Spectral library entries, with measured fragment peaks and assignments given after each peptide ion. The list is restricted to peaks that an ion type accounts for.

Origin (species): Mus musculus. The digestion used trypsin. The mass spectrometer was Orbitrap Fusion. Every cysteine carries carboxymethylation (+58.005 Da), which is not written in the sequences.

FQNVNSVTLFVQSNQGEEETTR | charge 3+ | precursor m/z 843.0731
> 175.119=19 = y1
> 186.088=7 = internal QG
> 214.120=7 = internal NV
> 276.136=30 = b2
> 276.167=9 = y2
> 330.143=7 = internal QSN
> 377.219=18 = y3
> 390.181=19 = b3
> 456.224=8 = internal QNVN
> 461.258=10 = a4
> 489.252=16 = b4
> 506.258=16 = y4
> 603.289=8 = b5
> 617.295=7 = y5-H2O
> 630.785=21 = y11-H2O 2+
> 635.306=30 = y5
> 754.350=10 = y13-NH3 2+
> 764.347=25 = y6
> 821.372=100 = y7
> 872.434=23 = b8-H2O
> 890.450=14 = b8
> 932.394=12 = y8-NH3
> 949.431=24 = y8
> 985.512=18 = b9-H2O
> 986.505=18 = b9-NH3
> 1003.530=30 = b9
> 1063.473=45 = y9
> 1133.499=27 = y10-NH3
> 1150.510=95 = y10
> 1232.637=7 = b11-NH3
> 1260.558=14 = y11-H2O
> 1261.547=39 = y11-NH3
> 1278.570=74 = y11
> 1360.617=11 = y12-NH3
> 1377.639=24 = y12
Estimated probability: 99%

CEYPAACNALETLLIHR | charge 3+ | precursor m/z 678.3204
> 175.120=36 = y1
> 263.072=61 = a2
> 291.067=100 = b2
> 312.183=23 = y2
> 425.269=28 = y3
> 752.484=53 = y6
> 790.424=57 = y14 2+
> 790.928=70 = y14 2+ M+1
> 881.526=58 = y7
> 994.611=43 = y8
Estimated probability: 99%

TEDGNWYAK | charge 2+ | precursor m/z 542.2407
> 129.103=69 = y1-H2O
> 130.087=23 = y1-NH3
> 136.076=29 = Imm-Y
> 147.113=47 = y1
> 159.092=9 = Imm-W
> 201.125=14 = y2-NH3
> 203.104=98 = a2
> 213.089=8 = b2-H2O
> 218.151=16 = y2
> 231.099=38 = b2
> 287.102=12 = internal DGN
> 381.218=28 = y3
> 473.183=10 = internal DGNW
> 567.300=17 = y4
> 738.364=36 = y6
> 853.392=100 = y7
> 982.435=17 = y8
Estimated probability: 99%

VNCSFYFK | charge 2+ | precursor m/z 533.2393
> 120.081=73 = Imm-F
> 129.103=79 = y1-H2O
> 130.087=67 = y1-NH3
> 136.077=77 = Imm-Y
> 147.114=65 = y1
> 186.125=18 = a2
> 197.093=37 = b2-NH3
> 214.120=48 = b2
> 294.183=88 = y2
> 378.117=20 = internal CSF-H2O
> 396.126=22 = internal CSF
> 457.250=68 = y3
> 604.319=37 = y4
> 691.352=57 = y5
> 852.367=100 = y6
> 949.384=54 = y7-NH3
Estimated probability: 99%

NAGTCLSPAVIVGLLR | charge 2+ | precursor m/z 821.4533
> 158.093=6 = a2
> 175.119=4 = y1
> 186.088=14 = b2
> 226.083=3 = b3-NH3
> 243.111=7 = b3
> 288.206=2 = y2
> 302.082=2 = internal GTC-H2O
> 320.094=3 = internal GTC
> 326.149=5 = b4-H2O
> 344.159=5 = b4
> 458.312=7 = y4
> 469.315=2 = y9 2+
> 487.167=3 = b5-H2O
> 488.148=3 = b5-NH3
> 505.177=2 = b5
> 557.383=6 = y5
> 601.238=4 = b6-NH3
> 618.265=3 = b6
> 670.467=12 = y6
> 688.268=5 = b7-NH3
> 719.912=2 = y14-H2O 2+
> 769.534=5 = y7
> 812.462=2 = precursor-H2O 2+
> 840.571=3 = y8
> 937.628=100 = y9
> 1024.660=64 = y10
> 1137.747=21 = y11
> 1298.759=26 = y12
> 1399.812=5 = y13
> 1456.832=10 = y14
Estimated probability: 99%